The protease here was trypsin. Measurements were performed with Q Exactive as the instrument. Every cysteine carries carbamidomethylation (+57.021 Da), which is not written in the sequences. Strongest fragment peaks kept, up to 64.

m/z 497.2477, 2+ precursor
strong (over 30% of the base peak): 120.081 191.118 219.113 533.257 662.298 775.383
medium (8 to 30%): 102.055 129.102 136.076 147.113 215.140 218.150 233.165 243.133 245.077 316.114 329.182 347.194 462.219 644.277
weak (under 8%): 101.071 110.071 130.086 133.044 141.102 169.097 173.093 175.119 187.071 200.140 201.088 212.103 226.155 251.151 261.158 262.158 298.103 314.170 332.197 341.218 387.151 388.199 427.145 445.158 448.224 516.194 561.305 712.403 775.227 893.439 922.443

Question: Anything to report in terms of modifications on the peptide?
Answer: No modifications to list.

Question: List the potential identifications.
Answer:
1. AFIEADEAK (high)

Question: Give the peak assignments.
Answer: 147.11 is y1, 218.15 is y2, 347.19 is y3, 462.22 is y4, 533.26 is y5, 662.30 is y6, 775.38 is y7, 388.20 is y7(2+), 219.11 is b2, 332.20 is b3, 129.10 is y1-H2O, 130.09 is y1-NH3, 200.14 is y2-H2O, 329.18 is y3-H2O, 191.12 is a2, 173.09 is internal-EA-CO, 187.07 is internal-AD, 201.09 is internal-EA, 215.14 is internal-IE-CO, 233.17 is internal-FI-CO, 243.13 is internal-IE, 245.08 is internal-DE, 261.16 is internal-FI, 298.10 is internal-EAD-H2O, 314.17 is internal-IEA, 316.11 is internal-EAD, 387.15 is internal-ADEA, 445.16 is internal-EADE, 102.06 is E immonium, 120.08 is F immonium

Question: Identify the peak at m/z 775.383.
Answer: Peak m/z 775.383 -> y7: the last 7 residues (IEADEAK), charge 1+.